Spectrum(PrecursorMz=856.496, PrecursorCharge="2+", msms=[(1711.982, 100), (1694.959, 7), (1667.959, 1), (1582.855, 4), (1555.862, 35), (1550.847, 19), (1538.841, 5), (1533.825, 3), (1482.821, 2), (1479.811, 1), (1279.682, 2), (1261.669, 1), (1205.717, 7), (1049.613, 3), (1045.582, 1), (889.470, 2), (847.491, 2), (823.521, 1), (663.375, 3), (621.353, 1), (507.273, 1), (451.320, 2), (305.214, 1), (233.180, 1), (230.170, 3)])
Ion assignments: 451.320 y1 +K[+304.2071], 823.521 y5, 1049.613 y7 +PE, 1205.717 y8 +R, 507.273 b2 +[+304.2071]-SD, 663.375 b3 +R, 889.470 b5 +PE, 1261.669 b9, 847.491 precursor-H2O^2, 1711.982 precursor, 305.214 cleaved tag
Candidate sequences:
1. [+304.2071]-SDRPELTSAK[+304.2071] (90%)
Modified residues: a TMTpro tag on the N-terminus and a TMTpro tag on K10
Molecular formula: C61[13C]14H128N16[15N]4O24
Intensity explained: 59%
Backbone bonds with an ion: 4 of 9
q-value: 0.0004
Organism: Python bivittatus
Neutral mass: 1710.977 Da

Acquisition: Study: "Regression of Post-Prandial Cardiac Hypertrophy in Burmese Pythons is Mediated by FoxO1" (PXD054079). Sample organism: Python bivittatus. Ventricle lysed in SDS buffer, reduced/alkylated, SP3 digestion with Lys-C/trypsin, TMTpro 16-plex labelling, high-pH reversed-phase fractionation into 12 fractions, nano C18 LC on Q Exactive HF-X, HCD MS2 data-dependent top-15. The sample: material: heart ventricle tissue; mixed: pooled feeding timepoints (TMT multiplex). Digestion protease: trypsin. Measurements were performed with Q Exactive HF-X as the instrument. Multiply charged fragments may be listed at their singly charged m/z, since the data were charge-deconvoluted.